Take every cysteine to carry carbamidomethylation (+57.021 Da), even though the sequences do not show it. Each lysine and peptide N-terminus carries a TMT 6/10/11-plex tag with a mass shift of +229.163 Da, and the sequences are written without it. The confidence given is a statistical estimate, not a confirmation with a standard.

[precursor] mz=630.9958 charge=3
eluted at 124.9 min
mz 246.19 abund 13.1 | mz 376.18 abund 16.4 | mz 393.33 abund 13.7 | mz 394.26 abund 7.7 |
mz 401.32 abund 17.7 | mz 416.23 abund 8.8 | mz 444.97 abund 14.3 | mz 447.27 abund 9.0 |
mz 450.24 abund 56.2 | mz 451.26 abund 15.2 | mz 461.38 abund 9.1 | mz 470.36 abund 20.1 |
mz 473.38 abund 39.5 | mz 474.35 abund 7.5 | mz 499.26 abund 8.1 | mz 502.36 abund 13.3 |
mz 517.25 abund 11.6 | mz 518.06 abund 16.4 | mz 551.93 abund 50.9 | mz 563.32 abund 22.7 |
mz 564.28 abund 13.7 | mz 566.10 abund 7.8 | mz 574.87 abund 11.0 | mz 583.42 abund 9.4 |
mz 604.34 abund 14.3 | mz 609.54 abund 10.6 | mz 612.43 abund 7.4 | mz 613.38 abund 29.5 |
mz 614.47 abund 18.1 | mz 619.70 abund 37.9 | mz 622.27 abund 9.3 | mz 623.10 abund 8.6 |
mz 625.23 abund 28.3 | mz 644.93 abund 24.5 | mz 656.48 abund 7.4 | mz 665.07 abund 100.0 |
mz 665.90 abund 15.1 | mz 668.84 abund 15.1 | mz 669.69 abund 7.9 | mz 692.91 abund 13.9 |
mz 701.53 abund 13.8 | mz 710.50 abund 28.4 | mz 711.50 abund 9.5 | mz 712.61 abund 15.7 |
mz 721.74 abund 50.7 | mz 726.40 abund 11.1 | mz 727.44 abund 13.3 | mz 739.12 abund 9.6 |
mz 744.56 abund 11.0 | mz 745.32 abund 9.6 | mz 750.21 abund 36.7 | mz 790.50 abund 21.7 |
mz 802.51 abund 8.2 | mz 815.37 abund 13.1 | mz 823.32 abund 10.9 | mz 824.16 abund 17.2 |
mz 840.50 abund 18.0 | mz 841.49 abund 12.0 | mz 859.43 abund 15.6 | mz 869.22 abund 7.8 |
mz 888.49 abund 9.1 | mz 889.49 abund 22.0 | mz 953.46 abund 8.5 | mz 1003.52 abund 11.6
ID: GVINMGSYNYLGFAR, very strong
Modified residues: only the fixed ones; Formula: C83[13C]4H132N21[15N]O23S; Precursor mass error: -0.3 ppm; Explained intensity: 46%; Backbone bonds with an ion: 9 of 14; From protein: Serine palmitoyltransferase 2 (SPTLC2, O15270); Species: Homo sapiens; Measured neutral mass: 1889.966 Da
Peak assignments: b10(2+) (665.07); y4 (450.24); b11(2+) (721.74); b12(2+) (750.21); b4 (613.38); p-H2O(3+) (625.23); y5 (563.32); y7 (840.50); y3-NH3 (376.18); y4 M+1 (451.26); b7(2+) (444.97); y3 (393.33); b5-NH3 (727.44); y8(2+) (502.36); y2 (246.19); y7 M+1 (841.49); y8 (1003.52); y6 (726.40); b5 or y13-H2O(2+) (744.56); b13(2+) or y7-NH3 (823.32); b9(2+) (583.42); b7 (888.49); b3 (499.26); y10-NH3(2+) (566.10)

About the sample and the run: The biological source of the sample is Homo sapiens. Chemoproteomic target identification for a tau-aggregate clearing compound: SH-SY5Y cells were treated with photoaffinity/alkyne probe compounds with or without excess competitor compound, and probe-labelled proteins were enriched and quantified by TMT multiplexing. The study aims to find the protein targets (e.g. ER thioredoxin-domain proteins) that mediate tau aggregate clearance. The sample: strain: SH-SY5Y; material: cell lysate; extract: streptavidin enrichment of probe-labelled proteins. Cleaved with trypsin. Fragmentation was carried out by CID, with Orbitrap Fusion Lumos as the instrument. Low-resolution MS/MS; allow 0.5 m/z on fragment masses.